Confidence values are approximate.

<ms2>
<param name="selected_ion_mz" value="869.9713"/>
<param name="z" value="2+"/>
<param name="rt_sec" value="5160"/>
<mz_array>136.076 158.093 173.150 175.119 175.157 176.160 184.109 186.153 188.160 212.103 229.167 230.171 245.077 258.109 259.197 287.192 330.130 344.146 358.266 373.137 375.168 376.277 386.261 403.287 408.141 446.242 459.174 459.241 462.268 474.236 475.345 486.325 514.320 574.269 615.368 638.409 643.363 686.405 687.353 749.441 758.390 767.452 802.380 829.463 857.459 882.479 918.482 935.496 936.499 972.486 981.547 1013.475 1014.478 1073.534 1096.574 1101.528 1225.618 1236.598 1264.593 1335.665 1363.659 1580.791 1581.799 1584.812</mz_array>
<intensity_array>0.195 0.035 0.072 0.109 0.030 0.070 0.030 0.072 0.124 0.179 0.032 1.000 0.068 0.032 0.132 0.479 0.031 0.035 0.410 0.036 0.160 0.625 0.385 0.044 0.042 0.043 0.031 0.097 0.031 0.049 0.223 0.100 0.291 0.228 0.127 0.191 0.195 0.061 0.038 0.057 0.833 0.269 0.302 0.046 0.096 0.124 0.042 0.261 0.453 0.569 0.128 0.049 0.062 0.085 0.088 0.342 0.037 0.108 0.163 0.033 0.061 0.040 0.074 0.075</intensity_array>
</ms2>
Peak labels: 376.277 = y(1) +K[TMT6plex] | 475.345 = y(2) +V | 638.409 = y(3) +Y | 767.452 = y(4) +E | 882.479 = y(5) +D | 981.547 = y(6) +V | 1096.574 = y(7) +D | 1225.618 = y(8) +E | 287.192 = b(1) +[TMT6plex]-G | 386.261 = b(2) +V | 514.320 = b(3) +Q | 643.363 = b(4) +E | 758.390 = b(5) +D | 857.459 = b(6) +V | 972.486 = b(7) +D | 1101.528 = b(8) +E | 1264.593 = b(9) +Y | 1363.659 = b(10) +V | 749.441 = y(4)-18 | 1335.665 = y(9)-18 | 259.197 = a(1) | 358.266 = a(2) | 486.325 = a(3) | 615.368 = a(4) | 829.463 = a(6) | 1073.534 = a(8) | 1236.598 = a(9) | 245.077 = internal ED | 258.109 = internal QE | 330.130 = internal DVD | 344.146 = internal EDV | 373.137 = internal QED | 408.141 = internal DEY | 459.174 = internal EDVD | 136.076 = imm. Y | 230.171 = tag ion
Best hit: [TMT6plex]-GVQEDVDEYVK[TMT6plex] 99%
Modified residues: a TMT 6/10/11-plex tag on the N-terminus and a TMT 6/10/11-plex tag on K11 | Formula: C71[13C]8H125N15[15N]2O26 | Calculated mass: 1737.9191 Da | Precursor error: +5.2 ppm | Matched intensity: 73% | Source protein: Reticulocalbin-2 (Rcn2, Q8BP92) | Organism: Mus musculus | Residues whose order the peaks leave open: none

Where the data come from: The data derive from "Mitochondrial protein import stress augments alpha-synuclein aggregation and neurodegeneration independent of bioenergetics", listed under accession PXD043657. The sample originates from Mus musculus. Sample details: material: spinal cord, Triton X-100 insoluble fraction; extract: 0.5% Triton X-100 insoluble fraction. Digest: trypsin. Instrument = Orbitrap Fusion Lumos.